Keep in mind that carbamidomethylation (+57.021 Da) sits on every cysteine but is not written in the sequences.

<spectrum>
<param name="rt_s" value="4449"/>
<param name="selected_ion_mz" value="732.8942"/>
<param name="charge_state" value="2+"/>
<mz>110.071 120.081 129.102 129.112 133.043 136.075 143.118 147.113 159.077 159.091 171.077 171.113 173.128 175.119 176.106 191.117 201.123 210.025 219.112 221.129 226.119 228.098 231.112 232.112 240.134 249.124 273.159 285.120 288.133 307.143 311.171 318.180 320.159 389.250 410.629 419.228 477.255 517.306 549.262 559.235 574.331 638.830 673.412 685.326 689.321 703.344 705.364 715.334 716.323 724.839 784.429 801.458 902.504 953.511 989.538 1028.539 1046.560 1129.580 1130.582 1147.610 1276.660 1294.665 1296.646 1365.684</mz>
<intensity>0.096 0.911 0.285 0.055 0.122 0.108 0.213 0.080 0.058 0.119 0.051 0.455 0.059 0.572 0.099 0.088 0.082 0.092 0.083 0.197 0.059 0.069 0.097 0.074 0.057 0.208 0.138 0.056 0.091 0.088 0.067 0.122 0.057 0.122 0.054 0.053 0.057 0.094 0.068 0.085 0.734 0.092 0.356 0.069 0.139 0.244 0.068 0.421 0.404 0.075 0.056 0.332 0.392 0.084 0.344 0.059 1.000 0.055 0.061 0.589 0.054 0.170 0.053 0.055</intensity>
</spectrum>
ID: VAFTGSTQVGQTLR [0.99]
Theoretical neutral mass: 1463.7732 Da
Precursor error: +0.4 ppm
Backbone bonds with an ion: 10 of 13
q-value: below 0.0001
Observed mass: 1463.774 Da
Peak labels: 120.081 [Imm-F], 129.112 [Imm-R], 143.118 [a2], 159.077 [internal TG], 171.113 [b2], 175.119 [y1], 191.117 [internal AF-CO], 219.112 [internal AF], 221.129 [internal FT-CO], 231.112 [internal FT-H2O], 249.124 [internal FT], 318.180 [b3], 320.159 [internal AFT], 389.250 [y3], 419.228 [b4], 517.306 [y4], 574.331 [y5], 638.830 [y12-H2O++], 784.429 [y7-NH3], 801.458 [y7], 902.504 [y8], 989.538 [y9], 1028.539 [y10-H2O], 1046.560 [y10], 1130.582 [y11-NH3], 1147.610 [y11], 1276.660 [y12-H2O], 1294.665 [y12]

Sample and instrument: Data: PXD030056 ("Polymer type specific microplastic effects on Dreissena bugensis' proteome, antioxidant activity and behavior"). Sample source (organism): Dreissena rostriformis bugensis. Recorded for this sample: material: digestive gland. The digest was prepared with trypsin. Measured on Q Exactive HF-X.